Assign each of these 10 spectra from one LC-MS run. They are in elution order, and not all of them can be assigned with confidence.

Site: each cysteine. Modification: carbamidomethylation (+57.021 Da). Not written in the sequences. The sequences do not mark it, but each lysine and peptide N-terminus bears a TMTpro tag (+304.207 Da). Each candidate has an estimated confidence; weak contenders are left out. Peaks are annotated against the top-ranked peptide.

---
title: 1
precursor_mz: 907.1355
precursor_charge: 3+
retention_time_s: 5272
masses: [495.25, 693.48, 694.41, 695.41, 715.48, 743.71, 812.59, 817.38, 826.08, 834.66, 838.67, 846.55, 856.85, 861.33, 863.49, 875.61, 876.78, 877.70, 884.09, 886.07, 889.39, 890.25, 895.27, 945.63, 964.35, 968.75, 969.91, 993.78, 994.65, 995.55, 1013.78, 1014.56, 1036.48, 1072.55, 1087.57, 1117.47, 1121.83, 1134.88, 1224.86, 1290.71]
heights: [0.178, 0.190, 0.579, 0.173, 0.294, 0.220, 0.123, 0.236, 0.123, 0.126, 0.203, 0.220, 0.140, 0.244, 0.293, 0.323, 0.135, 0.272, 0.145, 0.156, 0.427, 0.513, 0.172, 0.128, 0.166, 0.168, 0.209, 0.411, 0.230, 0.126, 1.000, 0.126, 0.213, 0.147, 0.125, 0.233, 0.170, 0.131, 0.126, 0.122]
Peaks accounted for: y6 (694.41); y12 (1290.71); y19++ (1036.48); b6++ (495.25); b10++ (715.48); b12++ +GF (817.38); b16++ (1013.78); b20++ (1224.86); y13-H2O++ (693.48); y6 isotope (695.41)
Candidates:
#1 LN(deam)DGHFMPVLGFGTYAPPEVPR [60%]
#2 other [40%]
Observed mass: 2718.385 Da

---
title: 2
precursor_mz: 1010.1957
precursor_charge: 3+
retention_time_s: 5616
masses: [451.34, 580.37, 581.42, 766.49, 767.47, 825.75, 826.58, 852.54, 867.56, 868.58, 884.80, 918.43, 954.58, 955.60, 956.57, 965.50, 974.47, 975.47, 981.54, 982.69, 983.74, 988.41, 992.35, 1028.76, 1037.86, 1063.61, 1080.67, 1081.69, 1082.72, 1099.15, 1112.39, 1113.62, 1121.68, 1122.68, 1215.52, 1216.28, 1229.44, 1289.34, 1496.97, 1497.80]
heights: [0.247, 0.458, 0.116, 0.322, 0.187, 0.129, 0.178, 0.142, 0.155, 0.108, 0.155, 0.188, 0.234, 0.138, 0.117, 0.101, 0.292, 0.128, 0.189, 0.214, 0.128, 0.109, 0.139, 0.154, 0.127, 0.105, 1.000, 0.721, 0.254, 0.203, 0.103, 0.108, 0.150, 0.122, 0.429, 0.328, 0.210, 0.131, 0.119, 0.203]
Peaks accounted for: y1 +K (451.34); y2 +E (580.37); y3 +W (766.49); y4 +T (867.56); y5 +S (954.58); y15++ (974.47); b5 (852.54); b6 +E (981.54); b11 (1496.97); b14++ +TAV (884.80); b20-H2O++ (1215.52); b7 or b18++ (1080.67); y2 isotope (581.42); y3 isotope (767.47); y4 isotope (868.58); y5 isotope (955.60)
Candidates:
#1 YSALIEVPDGFTAVM(ox)SASTWEK with an M+2 precursor [90%]
Molecular formula: C125[13C]14H214N26[15N]4O42S | Protein's organism: Homo sapiens | Observed mass: 3027.565 Da (M+2 peak)

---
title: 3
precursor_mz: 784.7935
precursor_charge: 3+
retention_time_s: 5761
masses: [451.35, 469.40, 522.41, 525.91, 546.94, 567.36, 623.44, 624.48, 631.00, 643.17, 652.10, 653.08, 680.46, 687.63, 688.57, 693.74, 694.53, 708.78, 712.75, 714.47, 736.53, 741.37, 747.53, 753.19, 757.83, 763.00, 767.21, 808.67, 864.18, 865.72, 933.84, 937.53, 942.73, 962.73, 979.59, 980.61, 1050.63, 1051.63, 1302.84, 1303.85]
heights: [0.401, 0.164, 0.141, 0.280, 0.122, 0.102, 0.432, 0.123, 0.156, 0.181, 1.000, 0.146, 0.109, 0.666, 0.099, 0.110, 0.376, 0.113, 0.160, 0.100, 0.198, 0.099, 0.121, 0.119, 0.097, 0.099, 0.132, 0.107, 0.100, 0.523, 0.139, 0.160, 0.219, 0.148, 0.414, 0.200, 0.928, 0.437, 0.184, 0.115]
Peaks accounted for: y1 +K (451.35); y2 +A (522.41); y3 +T (623.44); y4 +I (736.53); y6 +N(deam)Q (979.59); y7++ +I (546.94); y9 +PL (1302.84); y9++ (652.10); y10++ +I (708.78); b5 (937.53); b5++ (469.40); b6 +I (1050.63); b8++ +PL (631.00); b9++ +I (687.63); b12++ +N(deam)QI (865.72); b14-H2O++ (942.73); y3 isotope (624.48); y6 isotope (980.61); b6 isotope (1051.63); y9 isotope (1303.85)
Candidates:
#1 DLQEFIPLIN(deam)QITAK [90%]
#2 DLQEFIPLINQ(deam)ITAK [10%]
Molecular formula: C96[13C]14H180N20[15N]4O31 | Protein's organism: Homo sapiens | Observed mass: 2351.359 Da

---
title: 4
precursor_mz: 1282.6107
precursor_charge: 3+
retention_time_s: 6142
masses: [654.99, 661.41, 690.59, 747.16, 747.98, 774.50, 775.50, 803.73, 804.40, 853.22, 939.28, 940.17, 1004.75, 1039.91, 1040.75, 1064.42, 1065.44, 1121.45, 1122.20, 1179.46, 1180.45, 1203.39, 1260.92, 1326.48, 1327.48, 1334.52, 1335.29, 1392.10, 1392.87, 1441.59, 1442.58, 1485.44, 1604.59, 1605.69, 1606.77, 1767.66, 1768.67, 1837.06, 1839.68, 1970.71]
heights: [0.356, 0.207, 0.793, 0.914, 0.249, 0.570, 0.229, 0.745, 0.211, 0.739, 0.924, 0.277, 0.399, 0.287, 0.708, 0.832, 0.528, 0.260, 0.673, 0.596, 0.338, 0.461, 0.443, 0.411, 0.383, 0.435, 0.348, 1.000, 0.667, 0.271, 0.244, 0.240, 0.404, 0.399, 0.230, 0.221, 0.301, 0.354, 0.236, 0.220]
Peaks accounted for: y9 (1064.42); y10 +N(deam) (1179.46); y11 +F (1326.48); y12 +D (1441.59); y13 +Y (1604.59); y14 +Y (1767.66); b3 +WGL (661.41); b4 +L (774.50); b9++ (654.99); b10++ +A (690.59); b12++ +LL (803.73); b13++ +V (853.22); b15++ +GD (939.28); b16++ +M (1004.75); b17++ +A (1039.91); b19++ +YY (1203.39); b20++ +D (1260.92); b21++ +F (1334.52); b22++ +N(deam) (1392.10); y6 or b11++ (747.16); b4 isotope (775.50); y9 isotope (1065.44); y10 isotope (1180.45); y11 isotope (1327.48); y12 isotope (1442.58); y13 isotope (1605.69); y14 isotope (1768.67)
Candidates:
#1 WGLLPVSHNALLVGDMAYYDFN(deam)GEMEQEADR [75%]
#2 WGLLPVSHNALLVGDMAYYDFNGEMEQ(deam)EADR [5%]
#3 other [20%]
Protein's organism: Homo sapiens | Observed mass: 3844.810 Da

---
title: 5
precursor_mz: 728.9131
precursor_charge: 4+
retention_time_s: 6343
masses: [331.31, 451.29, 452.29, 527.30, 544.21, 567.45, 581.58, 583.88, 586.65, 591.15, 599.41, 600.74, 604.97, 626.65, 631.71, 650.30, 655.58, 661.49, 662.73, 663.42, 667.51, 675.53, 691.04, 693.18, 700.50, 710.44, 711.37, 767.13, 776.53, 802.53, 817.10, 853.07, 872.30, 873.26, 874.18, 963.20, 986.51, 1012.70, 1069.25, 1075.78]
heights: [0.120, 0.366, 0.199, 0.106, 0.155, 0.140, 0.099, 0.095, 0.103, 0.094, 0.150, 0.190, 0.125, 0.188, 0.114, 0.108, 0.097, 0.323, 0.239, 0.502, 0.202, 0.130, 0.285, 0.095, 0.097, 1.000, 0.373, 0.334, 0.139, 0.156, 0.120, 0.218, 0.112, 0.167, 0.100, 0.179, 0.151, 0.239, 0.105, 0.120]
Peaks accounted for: y1 +K (451.29); y3 +PI (661.49); y3++ (331.31); y4 +D (776.53); y8++ (604.97); y9++ +T (655.58); y10++ +A (691.04); b12++ (767.13); b13++ +A (802.53); b14++ +T (853.07); b16++ +GY (963.20); b17++ +V (1012.70); b18++ +I (1069.25)
Candidates:
#1 PGTAFELLEAQAATGYVIDPIK [90%]
Molecular formula: C122[13C]14H216N26[15N]4O39 | Protein's organism: Homo sapiens | Observed mass: 2911.623 Da

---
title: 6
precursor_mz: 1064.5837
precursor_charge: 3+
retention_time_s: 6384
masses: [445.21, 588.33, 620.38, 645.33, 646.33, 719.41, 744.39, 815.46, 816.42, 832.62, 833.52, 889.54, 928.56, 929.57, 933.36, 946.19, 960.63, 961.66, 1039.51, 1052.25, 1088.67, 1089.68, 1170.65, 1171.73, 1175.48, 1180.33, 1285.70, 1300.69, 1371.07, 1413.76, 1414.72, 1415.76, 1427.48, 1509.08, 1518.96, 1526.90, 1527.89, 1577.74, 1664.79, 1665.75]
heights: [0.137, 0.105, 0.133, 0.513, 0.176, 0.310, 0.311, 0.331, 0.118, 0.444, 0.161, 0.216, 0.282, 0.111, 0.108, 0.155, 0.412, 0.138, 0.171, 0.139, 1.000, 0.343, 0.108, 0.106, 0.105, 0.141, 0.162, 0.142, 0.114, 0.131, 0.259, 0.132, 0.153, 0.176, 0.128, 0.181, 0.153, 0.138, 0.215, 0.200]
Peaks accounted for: y4 (588.33); y5 +G (645.33); y6 +V (744.39); y7 +A (815.46); y8 +L (928.56); y10 +LE (1170.65); y11 +D (1285.70); y12 +E (1414.72); y13 +Y (1577.74); y14 +S (1664.79); y16++ +LL (946.19); y18++ +PD (1052.25); y21++ +GAQ (1180.33); b3 +TLT (620.38); b4 +V (719.41); b5 +L (832.62); b7 +GA (960.63); b8 +Q (1088.67); b10 +PD (1300.69); b11 +L (1413.76); b12 +L (1526.90); b23++ (1371.07); b24++ +L (1427.48); b25++ +Y (1509.08); y9-H2O (1039.51); b6 or y15++ (889.54); y5 isotope (646.33); y7 isotope (816.42); b5 isotope (833.52); y8 isotope (929.57); b7 isotope (961.66); b8 isotope (1089.68); y12 isotope (1415.76); b12 isotope (1527.89); y14 isotope (1665.75)
Candidates:
#1 TLTVLGAQPDLLSYEDLELAVGHLYR with an M+1 precursor [99%]
Molecular formula: C139[13C]7H233N33[15N]2O44 | Protein's organism: Homo sapiens | Observed mass: 3190.729 Da (M+1 peak)

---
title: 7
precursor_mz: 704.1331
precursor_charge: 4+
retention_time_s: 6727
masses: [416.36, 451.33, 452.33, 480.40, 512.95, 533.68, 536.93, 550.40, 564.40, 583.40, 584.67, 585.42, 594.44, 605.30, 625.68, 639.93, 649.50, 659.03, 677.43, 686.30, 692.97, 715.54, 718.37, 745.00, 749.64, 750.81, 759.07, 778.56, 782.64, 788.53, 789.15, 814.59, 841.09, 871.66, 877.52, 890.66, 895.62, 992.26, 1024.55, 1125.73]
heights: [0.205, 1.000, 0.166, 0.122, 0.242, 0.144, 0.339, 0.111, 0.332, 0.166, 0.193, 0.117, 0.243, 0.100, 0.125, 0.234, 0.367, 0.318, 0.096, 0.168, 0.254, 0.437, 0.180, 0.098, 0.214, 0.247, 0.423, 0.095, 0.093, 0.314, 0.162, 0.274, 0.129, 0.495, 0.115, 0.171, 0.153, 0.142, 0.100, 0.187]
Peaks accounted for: y1 +K (451.33); y9++ (692.97); y10++ +L (749.64); y12++ +YE (895.62); b4 (677.43); b6 +SL (877.52); b7 +F (1024.55); b9++ +YE (659.03); b10++ +L (715.54); b11++ +S (759.07); y2 or b3 (564.40); y8++ or a4 (649.50); y16++ or b17++ (1125.73); y1 isotope (452.33)
Candidates:
#1 STAISLFYELSEN(deam)DLNFIK [50%]
#2 STAISLFYELSENDLN(deam)FIK [40%]
Protein's organism: Homo sapiens | Observed mass: 2812.503 Da

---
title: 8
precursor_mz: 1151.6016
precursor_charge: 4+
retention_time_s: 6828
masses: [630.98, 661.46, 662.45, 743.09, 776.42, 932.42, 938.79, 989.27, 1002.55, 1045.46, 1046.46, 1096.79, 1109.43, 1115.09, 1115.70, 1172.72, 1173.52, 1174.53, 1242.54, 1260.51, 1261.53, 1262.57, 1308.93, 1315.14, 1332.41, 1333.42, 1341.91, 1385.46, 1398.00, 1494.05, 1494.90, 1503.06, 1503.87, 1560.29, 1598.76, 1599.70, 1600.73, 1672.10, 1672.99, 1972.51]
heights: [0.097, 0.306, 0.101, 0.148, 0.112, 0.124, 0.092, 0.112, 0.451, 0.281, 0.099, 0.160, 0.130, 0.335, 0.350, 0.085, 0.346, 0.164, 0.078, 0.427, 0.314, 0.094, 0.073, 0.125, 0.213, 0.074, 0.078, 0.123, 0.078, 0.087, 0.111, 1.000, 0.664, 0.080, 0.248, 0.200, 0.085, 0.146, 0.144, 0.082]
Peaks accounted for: y3 +PIK (661.46); y4 +D (776.42); y7++ +FEK (743.09); y10++ +YEV (938.79); y11++ +T (989.27); y13++ +SQ (1096.79); y17++ (1332.41); y18++ +M (1398.00); y20++ +PL (1503.06); y20+++ (1002.55); y23++ +PLQ (1672.10); y23+++ (1115.09); b5 (932.42); b6 +L (1045.46); b7 +Q (1173.52); b8 +S (1260.51); b8++ (630.98); b11 +PLQ (1598.76); b8-H2O (1242.54); y3 isotope (662.45); b6 isotope (1046.46); b7 isotope (1174.53); b8 isotope (1261.53); b11 isotope (1599.70)
Candidates:
#1 GYEDYLQSPLQPLMDNLESQTYEVFEKDPIK with an M+1 precursor [80%]
#2 other [20%]
Observed mass: 4602.377 Da (M+1 peak)

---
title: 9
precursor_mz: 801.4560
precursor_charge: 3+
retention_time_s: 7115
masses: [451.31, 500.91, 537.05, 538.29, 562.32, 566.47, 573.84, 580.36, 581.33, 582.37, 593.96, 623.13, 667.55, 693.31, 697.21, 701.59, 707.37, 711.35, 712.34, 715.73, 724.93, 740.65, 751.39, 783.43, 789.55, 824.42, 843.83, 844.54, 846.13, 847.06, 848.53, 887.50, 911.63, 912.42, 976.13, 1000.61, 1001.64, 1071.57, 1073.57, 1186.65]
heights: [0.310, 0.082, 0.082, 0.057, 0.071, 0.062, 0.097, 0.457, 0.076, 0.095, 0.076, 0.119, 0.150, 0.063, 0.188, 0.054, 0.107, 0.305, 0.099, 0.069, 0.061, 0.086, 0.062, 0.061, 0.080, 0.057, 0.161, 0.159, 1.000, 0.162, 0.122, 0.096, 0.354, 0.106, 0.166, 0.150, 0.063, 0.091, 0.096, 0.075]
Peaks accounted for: y1 +K (451.31); y2 +E (580.36); y3 +M (711.35); y4 +L (824.42); y9++ (701.59); b5 (887.50); b6 +I (1000.61); b6++ (500.91); b7 +A (1071.57); b8 +D (1186.65); b8++ (593.96); b9++ +F (667.55); b10++ +D (724.93); b11++ +E (789.55); b12++ +L (846.13); b13++ +M (911.63); b14++ +E (976.13); y2-H2O (562.32); y2 isotope (581.33); y3 isotope (712.34); b6 isotope (1001.64)
Candidates:
#1 LLNEIIADFDELMEK with an M+1 precursor [90%]
Molecular formula: C96[13C]14H179N19[15N]4O33S | Protein's organism: Homo sapiens | Observed mass: 2401.346 Da (M+1 peak)

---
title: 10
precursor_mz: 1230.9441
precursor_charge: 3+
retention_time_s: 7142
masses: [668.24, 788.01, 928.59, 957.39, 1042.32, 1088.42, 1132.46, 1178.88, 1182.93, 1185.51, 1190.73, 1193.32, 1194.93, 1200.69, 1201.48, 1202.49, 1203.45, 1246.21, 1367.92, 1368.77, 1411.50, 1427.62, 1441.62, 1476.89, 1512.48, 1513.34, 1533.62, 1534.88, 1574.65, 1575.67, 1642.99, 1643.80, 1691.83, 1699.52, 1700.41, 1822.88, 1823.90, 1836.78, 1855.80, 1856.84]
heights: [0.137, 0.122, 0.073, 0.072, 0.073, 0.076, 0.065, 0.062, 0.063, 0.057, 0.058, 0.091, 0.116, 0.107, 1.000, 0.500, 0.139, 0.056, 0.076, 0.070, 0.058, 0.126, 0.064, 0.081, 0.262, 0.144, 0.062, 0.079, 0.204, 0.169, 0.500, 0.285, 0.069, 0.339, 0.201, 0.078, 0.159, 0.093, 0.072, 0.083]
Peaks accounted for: y5 (668.24); y8 +M(ox)AA (957.39); b7 (1088.42); b8 +I (1201.48); b10 +PE (1427.62); b11 +F (1574.65); b11++ (788.01); b14 +PIA (1855.80); b14++ (928.59); b22++ (1367.92); b23++ +M(ox) (1441.62); b24++ +A (1476.89); b25++ +A (1512.48); b27++ +NF (1642.99); b28++ +L (1699.52); b8 isotope (1202.49); b11 isotope (1575.67); b14 isotope (1856.84)
Candidates:
#1 YTN(deam)SSTEIPEFPIAPEIALELLM(ox)AANFLDC [50%]
#2 other [50%]
Observed mass: 3689.810 Da

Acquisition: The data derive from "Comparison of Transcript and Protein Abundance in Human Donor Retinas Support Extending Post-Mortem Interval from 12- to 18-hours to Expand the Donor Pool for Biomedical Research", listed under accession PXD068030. The sample under study is from Homo sapiens. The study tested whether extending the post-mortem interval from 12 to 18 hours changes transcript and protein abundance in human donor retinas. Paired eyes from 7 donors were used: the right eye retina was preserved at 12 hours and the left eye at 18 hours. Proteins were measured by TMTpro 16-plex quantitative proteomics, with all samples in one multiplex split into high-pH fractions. Conditions of this sample: material: retina (macular punch inferior to fovea); mixed in multiplex: post-mortem interval 12 h and 18 h, 7 donors; fraction: high pH fraction 30% acetonitrile. The digesting enzyme was trypsin. Instrument = Orbitrap Eclipse; fragmentation = CID. The fragment scans are low resolution (about ±0.5 m/z).